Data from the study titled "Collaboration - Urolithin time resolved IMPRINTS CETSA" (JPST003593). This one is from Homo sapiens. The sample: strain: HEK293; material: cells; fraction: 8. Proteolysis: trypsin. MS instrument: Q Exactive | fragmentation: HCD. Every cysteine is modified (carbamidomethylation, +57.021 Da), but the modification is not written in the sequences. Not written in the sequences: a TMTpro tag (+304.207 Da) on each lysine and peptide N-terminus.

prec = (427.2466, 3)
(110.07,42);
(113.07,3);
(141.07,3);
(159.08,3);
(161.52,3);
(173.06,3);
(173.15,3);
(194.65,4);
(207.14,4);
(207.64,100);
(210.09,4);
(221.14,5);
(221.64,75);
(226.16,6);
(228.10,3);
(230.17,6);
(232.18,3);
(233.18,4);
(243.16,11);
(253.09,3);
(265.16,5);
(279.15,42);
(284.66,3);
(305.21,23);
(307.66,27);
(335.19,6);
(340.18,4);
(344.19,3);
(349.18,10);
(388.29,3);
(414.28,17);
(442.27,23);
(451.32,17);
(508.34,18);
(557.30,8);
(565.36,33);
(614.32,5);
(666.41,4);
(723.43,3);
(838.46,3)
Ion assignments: [(451.32, "y1+ +K"), (226.16, "y1++"), (508.34, "y2+ +G"), (565.36, "y3+ +G"), (838.46, "y6+ +ESG"), (442.27, "b1+ +H"), (221.64, "b1++"), (349.18, "b4-H2O++"), (414.28, "a1+"), (110.07, "immonium H"), (305.21, "whole tag")]
Match: HESGGGK
P(correct): 50%
Close rivals: EHSGGGK [25%]
Measured neutral mass: 1278.718 Da